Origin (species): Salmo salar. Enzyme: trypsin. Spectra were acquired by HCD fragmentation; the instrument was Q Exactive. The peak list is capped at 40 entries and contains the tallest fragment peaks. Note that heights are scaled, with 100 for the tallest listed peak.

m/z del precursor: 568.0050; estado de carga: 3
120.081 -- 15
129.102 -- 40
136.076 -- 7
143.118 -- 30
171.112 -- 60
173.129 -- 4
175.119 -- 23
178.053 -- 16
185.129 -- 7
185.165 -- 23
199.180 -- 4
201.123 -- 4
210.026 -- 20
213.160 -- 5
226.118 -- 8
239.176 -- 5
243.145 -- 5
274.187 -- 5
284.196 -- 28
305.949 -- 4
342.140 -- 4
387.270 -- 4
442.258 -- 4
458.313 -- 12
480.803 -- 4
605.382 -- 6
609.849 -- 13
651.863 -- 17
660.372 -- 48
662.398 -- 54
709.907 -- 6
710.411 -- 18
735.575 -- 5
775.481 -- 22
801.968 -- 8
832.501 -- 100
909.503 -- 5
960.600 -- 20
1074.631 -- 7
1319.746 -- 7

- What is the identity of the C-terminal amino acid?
  Residue: arginine (R).

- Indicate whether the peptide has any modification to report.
  Modifications to report: none.

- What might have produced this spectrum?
  VALVTGSNKGIGFAIVR, probability 99%

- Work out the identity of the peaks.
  {"832.501": "y8+", "171.112": "b2+", "662.398": "y6+", "660.372": "y13++", "143.118": "a2+", "284.196": "b3+", "185.165": "internal-LV-CO", "175.119": "y1+", "775.481": "y7+", "960.600": "y9+", "651.863": "y13-NH3++", "120.081": "immonium F", "609.849": "y12++", "458.313": "y4+", "801.968": "y16++", "1074.631": "y10+", "185.129": "internal-AL", "1319.746": "y13+", "709.907": "y14++", "605.382": "y5+", "213.160": "internal-LV", "274.187": "y2+", "909.503": "b10-H2O+", "243.145": "internal-NK", "173.129": "internal-VT-CO", "387.270": "y3+", "480.803": "y9++", "201.123": "internal-VT"}

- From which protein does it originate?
  Carbonyl reductase 1 (CBR1, B5X8Y5), residues 4 to 20 (other genes whose proteins hold it: 1).